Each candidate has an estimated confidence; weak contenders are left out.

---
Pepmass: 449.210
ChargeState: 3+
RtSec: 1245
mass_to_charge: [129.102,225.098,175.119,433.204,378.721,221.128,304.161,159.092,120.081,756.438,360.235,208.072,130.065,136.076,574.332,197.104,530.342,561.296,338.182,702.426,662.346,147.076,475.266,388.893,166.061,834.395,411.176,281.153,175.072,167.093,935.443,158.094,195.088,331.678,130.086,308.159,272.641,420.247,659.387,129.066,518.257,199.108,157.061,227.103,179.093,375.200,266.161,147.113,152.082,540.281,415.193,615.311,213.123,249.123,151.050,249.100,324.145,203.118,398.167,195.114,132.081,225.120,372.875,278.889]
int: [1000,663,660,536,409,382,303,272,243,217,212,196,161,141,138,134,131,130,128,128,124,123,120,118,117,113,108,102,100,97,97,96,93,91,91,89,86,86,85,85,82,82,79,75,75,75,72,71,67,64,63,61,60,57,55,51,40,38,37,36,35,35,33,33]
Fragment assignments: y1 +R (175.119) | y2 +E (304.161) | y3 +E (433.204) | y4 +K (561.296) | y4²⁺ (281.153) | y5 +T (662.346) | y5²⁺ (331.678) | y7 +GD (834.395) | y8 +T (935.443) | b2 +SH (225.098) | b3 +W (411.176) | y1-NH3 (158.094) | y3-H2O (415.193) | y4-NH3²⁺ (272.641) | a2 (197.104) | immonium W (159.092)
Shortlist:
1) SHWTGDTKEER (prob. 0.99)
Molecular formula: C56H84N18O21 | Monoisotopic mass: 1344.6058 Da | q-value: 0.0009 | Protein: Peptide ABC transporter, peptide-binding protein OppA (oppA, Q73NT1) | Position in protein: 457-467 | Protein's organism: Treponema denticola | Precursor neutral mass: 1344.608 Da | Order taken from the database: S1-H2, G5-D6

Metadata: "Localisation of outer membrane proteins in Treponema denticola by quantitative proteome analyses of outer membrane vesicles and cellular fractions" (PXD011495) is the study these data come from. Sample organism: Treponema denticola ATCC 35405. Label-free proteomics of Treponema denticola outer membrane vesicles and cellular fractions to localise outer membrane proteins and lipoproteins. Whole cell samples are compared with other fractions across replicates. Experimental condition: strain: ATCC 35405. Proteins were digested with trypsin. The instrument in this experiment was Q Exactive.